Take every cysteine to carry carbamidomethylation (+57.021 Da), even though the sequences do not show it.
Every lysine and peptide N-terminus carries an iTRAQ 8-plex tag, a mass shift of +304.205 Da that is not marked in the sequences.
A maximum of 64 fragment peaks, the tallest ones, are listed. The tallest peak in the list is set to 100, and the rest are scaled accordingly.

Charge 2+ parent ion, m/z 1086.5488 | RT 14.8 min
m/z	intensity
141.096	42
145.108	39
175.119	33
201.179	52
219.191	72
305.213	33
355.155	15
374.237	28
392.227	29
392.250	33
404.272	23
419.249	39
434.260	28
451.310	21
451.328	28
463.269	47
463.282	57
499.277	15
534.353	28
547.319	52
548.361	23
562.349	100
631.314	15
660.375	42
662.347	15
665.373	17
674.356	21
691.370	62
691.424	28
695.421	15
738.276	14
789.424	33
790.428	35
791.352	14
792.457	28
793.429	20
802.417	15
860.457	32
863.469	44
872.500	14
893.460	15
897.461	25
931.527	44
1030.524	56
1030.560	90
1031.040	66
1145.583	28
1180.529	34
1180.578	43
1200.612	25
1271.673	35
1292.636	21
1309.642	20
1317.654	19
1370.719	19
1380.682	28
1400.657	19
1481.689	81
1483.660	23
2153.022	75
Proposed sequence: SAVETAETNYQEEQIR 0.99
Chemical formula: C84[13C]7H146N25[15N]O35
Precursor error: +8.3 ppm
Matched intensity: 24%
Cleavages seen: 9 of 15
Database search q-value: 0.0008
Annotated peaks: y1 at 175.119, cleaved tag at 305.213, b1 at 392.250, b2 at 463.282, a3 at 534.353, b3 at 562.349, y5 at 674.356, y6 at 802.417, b6 at 863.469, y9 at 1180.578, y12 at 1481.689

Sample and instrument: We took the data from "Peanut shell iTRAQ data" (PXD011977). Organism: Arachis hypogaea. The sample: run type: fraction series; material: shell; extract: high-pH reversed-phase peptide fraction; itraq channels: mixed treatment conditions. Proteolysis was carried out with trypsin. Acquired on TripleTOF 5600.